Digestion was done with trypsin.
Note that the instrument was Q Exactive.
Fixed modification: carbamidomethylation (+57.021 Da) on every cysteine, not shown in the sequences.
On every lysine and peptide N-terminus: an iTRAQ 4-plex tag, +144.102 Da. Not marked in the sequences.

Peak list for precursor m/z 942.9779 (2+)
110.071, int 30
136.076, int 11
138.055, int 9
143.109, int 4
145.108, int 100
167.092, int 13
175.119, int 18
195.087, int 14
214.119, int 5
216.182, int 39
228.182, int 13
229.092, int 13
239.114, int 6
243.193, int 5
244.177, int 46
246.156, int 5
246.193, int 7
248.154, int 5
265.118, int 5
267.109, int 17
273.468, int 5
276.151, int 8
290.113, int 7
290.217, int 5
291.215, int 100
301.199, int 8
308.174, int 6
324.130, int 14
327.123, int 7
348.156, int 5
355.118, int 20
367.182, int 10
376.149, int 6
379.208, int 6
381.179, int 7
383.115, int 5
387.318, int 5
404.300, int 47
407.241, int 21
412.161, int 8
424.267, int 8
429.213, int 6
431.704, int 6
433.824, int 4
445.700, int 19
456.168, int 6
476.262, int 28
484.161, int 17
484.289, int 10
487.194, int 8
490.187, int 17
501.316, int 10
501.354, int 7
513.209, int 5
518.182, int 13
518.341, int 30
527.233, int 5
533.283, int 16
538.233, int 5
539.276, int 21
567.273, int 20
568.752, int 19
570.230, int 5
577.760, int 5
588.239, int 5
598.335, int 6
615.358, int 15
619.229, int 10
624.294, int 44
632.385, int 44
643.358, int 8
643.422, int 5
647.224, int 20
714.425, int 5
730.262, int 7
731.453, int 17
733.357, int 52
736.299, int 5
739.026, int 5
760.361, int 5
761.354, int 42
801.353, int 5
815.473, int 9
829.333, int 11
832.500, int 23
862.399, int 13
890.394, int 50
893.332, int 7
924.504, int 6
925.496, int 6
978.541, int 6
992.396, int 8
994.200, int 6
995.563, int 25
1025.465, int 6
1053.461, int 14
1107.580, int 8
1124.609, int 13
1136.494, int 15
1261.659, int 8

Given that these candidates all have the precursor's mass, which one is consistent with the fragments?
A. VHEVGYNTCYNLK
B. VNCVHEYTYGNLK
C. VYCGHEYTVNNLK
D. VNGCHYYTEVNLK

The answer is C, VYCGHEYTVNNLK. Matching the b and y ions to the spectrum gives 4 for A, 4 for B, 19 for C and 4 for D.

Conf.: 99%
Labelled peaks: 110.071 [imm H]; 136.076 [imm Y]; 145.108 [cleaved tag]; 167.092 [internal GH-CO]; 195.087 [internal GH]; 214.119 [internal VN]; 216.182 [a1]; 229.092 [internal NN]; 239.114 [internal HE-CO]; 244.177 [b1]; 265.118 [internal YT]; 267.109 [internal HE]; 291.215 [y1]; 324.130 [internal GHE]; 355.118 [internal CGH]; 404.300 [y2]; 407.241 [b2]; 445.700 [b6++]; 484.161 [internal CGHE]; 487.194 [internal GHEY]; 501.316 [y3-NH3]; 518.182 [internal YCGH]; 518.341 [y3]; 527.233 [b7++]; 539.276 [a3]; 567.273 [b3]; 568.752 [b8-H2O++]; 577.760 [b8++]; 615.358 [y4-NH3]; 624.294 [b4]; 632.385 [y4]; 714.425 [y5-NH3]; 731.453 [y5]; 733.357 [a5]; 761.354 [b5]; 815.473 [y6-NH3]; 832.500 [y6]; 862.399 [a6]; 890.394 [b6]; 978.541 [y7-NH3]; 995.563 [y7]; 1025.465 [a7]; 1053.461 [b7]; 1107.580 [y8-NH3]; 1124.609 [y8]; 1136.494 [b8-H2O]; 1261.659 [y9]